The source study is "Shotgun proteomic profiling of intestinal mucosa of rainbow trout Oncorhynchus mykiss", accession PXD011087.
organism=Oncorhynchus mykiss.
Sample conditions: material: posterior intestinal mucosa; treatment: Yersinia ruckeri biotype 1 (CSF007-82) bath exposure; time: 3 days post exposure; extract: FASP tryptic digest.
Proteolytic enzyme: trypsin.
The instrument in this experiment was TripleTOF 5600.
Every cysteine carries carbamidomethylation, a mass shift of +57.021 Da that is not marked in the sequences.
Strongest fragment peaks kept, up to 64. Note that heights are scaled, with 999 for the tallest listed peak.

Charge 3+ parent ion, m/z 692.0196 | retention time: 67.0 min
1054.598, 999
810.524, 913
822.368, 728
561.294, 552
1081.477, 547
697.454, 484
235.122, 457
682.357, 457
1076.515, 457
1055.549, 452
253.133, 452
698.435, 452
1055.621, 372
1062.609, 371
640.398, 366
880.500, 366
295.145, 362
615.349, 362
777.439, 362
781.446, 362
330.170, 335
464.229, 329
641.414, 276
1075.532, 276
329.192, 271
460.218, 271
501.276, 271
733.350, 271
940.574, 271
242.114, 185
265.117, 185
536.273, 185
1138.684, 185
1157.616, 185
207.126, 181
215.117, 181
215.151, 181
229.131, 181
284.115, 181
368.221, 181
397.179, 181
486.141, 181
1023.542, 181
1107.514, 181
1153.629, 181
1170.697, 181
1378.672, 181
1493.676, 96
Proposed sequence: INGLHFVVLCVTCPDTTK
Match probability: 90%
Runners-up: none close
Modifications: only the fixed ones
Molecular formula: C91H148N24O27S2
Theoretical neutral mass: 2073.0387 Da
Precursor mass error: -0.8 ppm
Intensity explained: 22%
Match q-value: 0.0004
Neutral mass: 2073.037 Da
Peak assignments:
464.229  y4
561.294  y5
822.368  y7
1081.477  y9
682.357  b6
781.446  b7
880.500  b8
1153.629  b10